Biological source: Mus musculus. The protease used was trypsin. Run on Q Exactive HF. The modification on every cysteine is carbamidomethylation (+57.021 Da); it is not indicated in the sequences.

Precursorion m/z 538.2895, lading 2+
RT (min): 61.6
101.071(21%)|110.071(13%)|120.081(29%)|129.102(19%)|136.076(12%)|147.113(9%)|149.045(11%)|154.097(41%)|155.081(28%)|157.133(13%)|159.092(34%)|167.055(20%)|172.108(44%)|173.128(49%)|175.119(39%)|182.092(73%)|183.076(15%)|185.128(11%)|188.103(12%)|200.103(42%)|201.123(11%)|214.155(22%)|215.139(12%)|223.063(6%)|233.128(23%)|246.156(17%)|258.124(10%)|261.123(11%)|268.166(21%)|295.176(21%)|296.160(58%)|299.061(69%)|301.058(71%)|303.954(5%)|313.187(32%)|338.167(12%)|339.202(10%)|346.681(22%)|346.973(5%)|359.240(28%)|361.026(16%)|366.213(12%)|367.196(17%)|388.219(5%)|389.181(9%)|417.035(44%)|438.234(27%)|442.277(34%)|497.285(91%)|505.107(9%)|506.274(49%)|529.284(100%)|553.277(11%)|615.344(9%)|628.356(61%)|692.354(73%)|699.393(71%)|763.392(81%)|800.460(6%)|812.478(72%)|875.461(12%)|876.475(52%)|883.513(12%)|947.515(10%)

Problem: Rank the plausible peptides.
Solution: QALAWM[+15.9949]IAR
P(correct): 99%

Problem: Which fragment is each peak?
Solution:
101.071	a1+
157.133	int. AL-CO
159.092	W immonium
172.108	a2+
175.119	y1+
182.092	b2-H2O+
183.076	b2-NH3+
185.128	int. AL
200.103	b2+
246.156	y2+
258.124	int. AW
295.176	b3-H2O+
296.160	b3-NH3+
313.187	b3+
338.167	y5-NH3++
346.681	y5++
359.240	y3+
366.213	b4-H2O+
367.196	b4-NH3+
442.277	y4-CH4SO+
506.274	y4+
529.284	prec-H2O++
553.277	b5-NH3+
628.356	y5-CH4SO+
692.354	y5+
699.393	y6-CH4SO+
763.392	y6+
812.478	y7-CH4SO+
876.475	y7+
883.513	y8-CH4SO+
947.515	y8+

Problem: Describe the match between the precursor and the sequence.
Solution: The deviation from the calculated m/z of 538.2895 is 0.0 ppm.

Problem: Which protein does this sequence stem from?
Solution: Helicase-like transcription factor (Hltf, Q6PCN7), residues 246 to 254.